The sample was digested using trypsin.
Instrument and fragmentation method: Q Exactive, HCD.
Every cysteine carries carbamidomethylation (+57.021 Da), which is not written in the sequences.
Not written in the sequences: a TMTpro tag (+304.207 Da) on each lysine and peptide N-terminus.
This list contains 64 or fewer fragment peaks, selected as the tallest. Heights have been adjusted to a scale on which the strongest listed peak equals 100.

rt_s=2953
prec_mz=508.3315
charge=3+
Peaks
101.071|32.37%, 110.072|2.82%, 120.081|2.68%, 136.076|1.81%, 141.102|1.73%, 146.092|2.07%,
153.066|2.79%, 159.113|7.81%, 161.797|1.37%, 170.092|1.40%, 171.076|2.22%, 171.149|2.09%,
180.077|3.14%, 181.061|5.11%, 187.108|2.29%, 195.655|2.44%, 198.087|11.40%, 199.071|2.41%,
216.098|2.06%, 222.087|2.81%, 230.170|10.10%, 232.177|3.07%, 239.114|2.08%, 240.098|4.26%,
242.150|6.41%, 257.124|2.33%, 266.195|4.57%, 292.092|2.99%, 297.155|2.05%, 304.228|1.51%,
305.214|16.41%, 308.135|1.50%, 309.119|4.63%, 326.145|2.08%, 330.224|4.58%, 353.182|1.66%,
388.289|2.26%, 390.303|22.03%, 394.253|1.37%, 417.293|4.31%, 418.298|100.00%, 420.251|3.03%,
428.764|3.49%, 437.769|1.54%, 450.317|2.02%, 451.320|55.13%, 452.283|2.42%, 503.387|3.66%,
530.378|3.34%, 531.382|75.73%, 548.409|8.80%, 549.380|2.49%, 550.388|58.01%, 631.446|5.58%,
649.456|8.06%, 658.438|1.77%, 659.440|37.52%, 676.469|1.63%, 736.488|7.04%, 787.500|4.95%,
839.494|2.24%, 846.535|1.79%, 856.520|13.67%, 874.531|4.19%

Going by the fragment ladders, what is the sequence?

Precursor m/z = 508.3315, charge = 3+, neutral mass = 1521.973 Da.

y ions: C-terminus first, starting mass water plus a proton (19.018):
y1 451.320: +432.302 = K(+304.21)
y2 550.388: +99.068 = V
y3 649.456: +99.068 = V
y4 736.488: +87.032 = S
The last y ion falls 786.49 short of MH+, which corresponds to a gap, not read here

Beginning at a proton (1.007), read the b ions from the N-terminus:
b1 418.298: +417.291 = L/I with the terminal +304.21
b2 531.382: +113.084 = L/I
b3 659.440: +128.058 = Q
b4 787.500: +128.060 = Q
b5 874.531: +87.031 = S
How far from the last b ion to MH+ minus water? 630.44 = a gap, not read here

ILQQSVVK matches; calculated mass 1521.974 Da. Note that the steps do not separate L from I.

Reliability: 99%
Ions assigned:
- Imm-Q, 101.071
- internal-SV-CO, 159.113
- internal-SV, 187.108
- internal-QS-H2O, 198.087
- internal-QS, 216.098
- internal-LQ, 242.150
- internal-QQ, 257.124
- tag ion, 305.214
- a1+, 390.303
- b1+, 418.298
- y1+, 451.320
- a2+, 503.387
- b2+, 531.382
- y2+, 550.388
- a3+, 631.446
- y3+, 649.456
- b3+, 659.440
- y4+, 736.488
- b4+, 787.500
- y5-H2O+, 846.535
- b5-H2O+, 856.520
- b5+, 874.531